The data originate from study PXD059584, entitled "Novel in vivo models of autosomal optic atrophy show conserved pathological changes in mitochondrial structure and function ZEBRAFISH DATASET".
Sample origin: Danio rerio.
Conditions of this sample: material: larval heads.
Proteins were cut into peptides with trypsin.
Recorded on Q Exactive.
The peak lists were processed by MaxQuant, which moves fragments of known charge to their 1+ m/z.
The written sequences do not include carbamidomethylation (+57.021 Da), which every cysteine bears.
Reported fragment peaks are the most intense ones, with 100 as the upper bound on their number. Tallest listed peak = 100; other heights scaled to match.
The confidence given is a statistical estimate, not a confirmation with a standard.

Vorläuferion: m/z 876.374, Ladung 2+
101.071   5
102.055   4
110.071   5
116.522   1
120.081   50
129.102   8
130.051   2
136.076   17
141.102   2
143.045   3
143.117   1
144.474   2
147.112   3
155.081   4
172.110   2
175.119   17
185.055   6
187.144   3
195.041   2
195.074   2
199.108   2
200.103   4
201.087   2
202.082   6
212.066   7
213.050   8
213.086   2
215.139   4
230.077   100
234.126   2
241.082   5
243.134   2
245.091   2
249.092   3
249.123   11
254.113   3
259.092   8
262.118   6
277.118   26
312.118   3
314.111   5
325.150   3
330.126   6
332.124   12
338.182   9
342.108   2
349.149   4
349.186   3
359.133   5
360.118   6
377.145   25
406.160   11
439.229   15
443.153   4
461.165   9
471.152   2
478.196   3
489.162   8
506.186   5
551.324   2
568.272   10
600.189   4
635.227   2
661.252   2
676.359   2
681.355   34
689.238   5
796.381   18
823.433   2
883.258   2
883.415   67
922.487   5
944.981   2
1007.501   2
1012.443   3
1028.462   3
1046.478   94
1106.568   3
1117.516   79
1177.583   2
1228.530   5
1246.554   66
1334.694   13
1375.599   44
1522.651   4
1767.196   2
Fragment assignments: 175.119: y1, 338.182: y2, 439.229: y3, 568.272: y4, 681.355: y5, 796.381: y6, 883.415: y7, 1046.478: y8, 1117.516: y9, 1246.554: y10, 1375.599: y11, 230.077: b2, 377.145: b3, 506.186: b4, 635.227: b5, 1028.462: y8-H2O, 212.066: b2-H2O, 213.050: b2-NH3, 359.133: b3-H2O, 360.118: b3-NH3, 489.162: b4-NH3, 689.238: b6-NH3, 202.082: a2, 349.149: a3, 478.196: a4, 201.087: int EA, 215.139: int LE-CO, 241.082: int EE-H2O, 243.134: int LE, 249.123: int FE-CO, 259.092: int EE, 262.118: int NF, 277.118: int FE, 312.118: int EEA-H2O, 330.126: int EEA, 406.160: int FEE, 102.055: immonium E, 120.081: immonium F, 136.076: immonium Y
Ranking:
- DNFEEAYSDLETYR (99%)
PTMs: none
Molecular formula: C76H106N18O30
Calculated mass: 1750.7322 Da
Explained intensity: 83%
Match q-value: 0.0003
Protein: Hyaluronan and proteoglycan link protein 1 (hapln1b, E7FBW8)
Residues: 17-30
Precursor neutral mass: 1750.733 Da
Peptide ends: one end was not made by the enzyme